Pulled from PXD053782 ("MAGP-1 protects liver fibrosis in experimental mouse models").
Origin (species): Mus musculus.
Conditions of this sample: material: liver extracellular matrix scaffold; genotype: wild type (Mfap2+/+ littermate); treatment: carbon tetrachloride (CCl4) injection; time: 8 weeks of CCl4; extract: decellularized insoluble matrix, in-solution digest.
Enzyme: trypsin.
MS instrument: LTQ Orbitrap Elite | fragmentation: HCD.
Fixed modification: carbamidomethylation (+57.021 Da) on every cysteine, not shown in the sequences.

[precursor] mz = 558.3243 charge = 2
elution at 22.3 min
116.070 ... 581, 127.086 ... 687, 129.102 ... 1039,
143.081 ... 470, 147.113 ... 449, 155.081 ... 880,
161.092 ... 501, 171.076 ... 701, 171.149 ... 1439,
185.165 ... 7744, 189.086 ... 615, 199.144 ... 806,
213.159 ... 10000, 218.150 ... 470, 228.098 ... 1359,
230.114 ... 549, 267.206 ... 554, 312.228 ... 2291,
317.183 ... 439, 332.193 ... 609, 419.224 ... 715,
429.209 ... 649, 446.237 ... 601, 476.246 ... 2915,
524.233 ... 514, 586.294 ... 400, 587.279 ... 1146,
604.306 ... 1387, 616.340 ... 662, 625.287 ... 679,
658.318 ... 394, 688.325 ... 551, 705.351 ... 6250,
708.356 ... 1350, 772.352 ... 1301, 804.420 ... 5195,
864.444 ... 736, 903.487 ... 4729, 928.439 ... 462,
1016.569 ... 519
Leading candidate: VLVVTQGSNAK
Conf.: 0.99
Modifications: none | Calculated mass: 1114.6346 Da | Mass error: -0.5 ppm | Bonds covered: 10 of 10 | Measured neutral mass: 1114.634 Da
Assignments:
116.070 ... 581 (?), 127.086 ... 687 (?), 129.102 ... 1039 (y1-H2O),
143.081 ... 470 (?), 147.113 ... 449 (y1), 155.081 ... 880 (?),
161.092 ... 501 (?), 171.076 ... 701 (?), 171.149 ... 1439 (int. VV-CO),
185.165 ... 7744 (a2), 189.086 ... 615 (?), 199.144 ... 806 (int. VV),
213.159 ... 10000 (b2), 218.150 ... 470 (y2), 228.098 ... 1359 (?),
230.114 ... 549 (y5-NH3²⁺), 267.206 ... 554 (?), 312.228 ... 2291 (b3),
317.183 ... 439 (?), 332.193 ... 609 (y3), 419.224 ... 715 (y4),
429.209 ... 649 (?), 446.237 ... 601 (?), 476.246 ... 2915 (y5),
524.233 ... 514 (?), 586.294 ... 400 (y6-H2O), 587.279 ... 1146 (y6-NH3),
604.306 ... 1387 (y6), 616.340 ... 662 (?), 625.287 ... 679 (?),
658.318 ... 394 (?), 688.325 ... 551 (y7-NH3), 705.351 ... 6250 (y7),
708.356 ... 1350 (?), 772.352 ... 1301 (?), 804.420 ... 5195 (y8),
864.444 ... 736 (?), 903.487 ... 4729 (y9), 928.439 ... 462 (?),
1016.569 ... 519 (y10)